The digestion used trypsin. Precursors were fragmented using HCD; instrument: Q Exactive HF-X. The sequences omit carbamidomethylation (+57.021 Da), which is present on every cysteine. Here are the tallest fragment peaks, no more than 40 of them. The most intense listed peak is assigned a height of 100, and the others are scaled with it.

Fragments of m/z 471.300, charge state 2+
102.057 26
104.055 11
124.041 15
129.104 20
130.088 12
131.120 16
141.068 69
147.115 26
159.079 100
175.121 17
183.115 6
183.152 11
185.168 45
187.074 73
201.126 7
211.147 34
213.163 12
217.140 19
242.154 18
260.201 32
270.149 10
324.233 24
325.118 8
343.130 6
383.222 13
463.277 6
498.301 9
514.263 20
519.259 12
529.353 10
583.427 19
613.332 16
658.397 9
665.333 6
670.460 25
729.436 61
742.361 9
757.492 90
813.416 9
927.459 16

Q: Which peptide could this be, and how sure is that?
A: VIAEIQIR
Probability: 95%

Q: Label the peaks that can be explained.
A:
  102.057 imm. E
  175.121 y1
  185.168 a2
  213.163 b2
  529.353 y4
  658.397 y5
  729.436 y6

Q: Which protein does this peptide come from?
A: GTP diphosphokinase (relP, A0A1D2LK92, Brochothrix thermosphacta), residues 135 to 142.

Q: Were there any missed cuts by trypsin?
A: No site was missed.